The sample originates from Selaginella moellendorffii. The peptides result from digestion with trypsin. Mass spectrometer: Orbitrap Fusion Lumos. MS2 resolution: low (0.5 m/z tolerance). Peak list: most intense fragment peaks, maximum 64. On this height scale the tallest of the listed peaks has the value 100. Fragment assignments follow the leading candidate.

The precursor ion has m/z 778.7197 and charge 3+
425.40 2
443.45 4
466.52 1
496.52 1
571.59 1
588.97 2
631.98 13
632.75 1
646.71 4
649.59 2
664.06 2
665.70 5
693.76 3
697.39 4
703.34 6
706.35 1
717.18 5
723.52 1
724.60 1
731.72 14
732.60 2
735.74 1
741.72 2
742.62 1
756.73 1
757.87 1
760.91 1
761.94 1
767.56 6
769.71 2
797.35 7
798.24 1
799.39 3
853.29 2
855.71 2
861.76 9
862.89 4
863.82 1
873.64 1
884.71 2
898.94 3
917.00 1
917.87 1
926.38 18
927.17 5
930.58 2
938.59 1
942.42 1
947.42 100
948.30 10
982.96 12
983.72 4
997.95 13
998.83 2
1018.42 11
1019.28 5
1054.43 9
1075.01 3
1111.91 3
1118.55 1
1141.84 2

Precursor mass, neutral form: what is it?
The expression (m/z − 1.00728) × 3 evaluates to 2333.137 Da.

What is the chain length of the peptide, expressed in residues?
Number of residues: 20.

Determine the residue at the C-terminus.
R, that is, arginine.

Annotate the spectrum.
731.72 → y12^2+
861.76 → y14^2+
926.38 → y15^2+
982.96 → y16^2+
1018.42 → y17^2+

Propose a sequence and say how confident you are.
{"VSIALEEMGLDYEPHTFNIR": "secure, 99%"}